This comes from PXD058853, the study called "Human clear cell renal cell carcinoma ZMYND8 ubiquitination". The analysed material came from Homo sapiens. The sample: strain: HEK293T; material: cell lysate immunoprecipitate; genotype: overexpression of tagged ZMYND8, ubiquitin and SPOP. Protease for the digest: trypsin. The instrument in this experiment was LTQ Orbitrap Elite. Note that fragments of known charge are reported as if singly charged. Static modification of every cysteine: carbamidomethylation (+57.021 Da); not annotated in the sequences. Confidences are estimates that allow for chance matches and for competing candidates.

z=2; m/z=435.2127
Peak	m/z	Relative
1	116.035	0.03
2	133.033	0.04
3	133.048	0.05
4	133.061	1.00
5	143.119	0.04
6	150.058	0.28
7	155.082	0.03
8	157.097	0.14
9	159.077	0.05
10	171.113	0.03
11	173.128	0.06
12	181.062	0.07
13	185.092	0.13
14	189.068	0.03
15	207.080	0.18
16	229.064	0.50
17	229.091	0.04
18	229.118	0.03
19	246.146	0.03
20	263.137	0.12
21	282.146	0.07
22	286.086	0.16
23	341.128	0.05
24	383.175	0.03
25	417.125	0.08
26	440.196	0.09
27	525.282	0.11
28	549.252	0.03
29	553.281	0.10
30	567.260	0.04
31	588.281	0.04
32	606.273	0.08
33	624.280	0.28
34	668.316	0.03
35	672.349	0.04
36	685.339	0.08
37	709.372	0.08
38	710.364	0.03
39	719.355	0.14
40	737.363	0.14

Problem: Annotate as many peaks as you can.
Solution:
133.061 y1
246.146 y2
588.281 y6
685.339 y7
185.092 b2
282.146 b3
567.260 b6
624.280 b7
737.363 b8
116.035 y1-NH3
229.118 y2-NH3
549.252 b6-H2O
606.273 b7-H2O
719.355 b8-H2O
157.097 a2
709.372 a8
143.119 internal GL-CO
155.082 internal PG
171.113 internal GL
189.068 internal GM
383.175 internal PPGM
440.196 internal PPGMG
553.281 internal PPGMGL

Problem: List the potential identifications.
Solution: SPPPGMGLN (98%)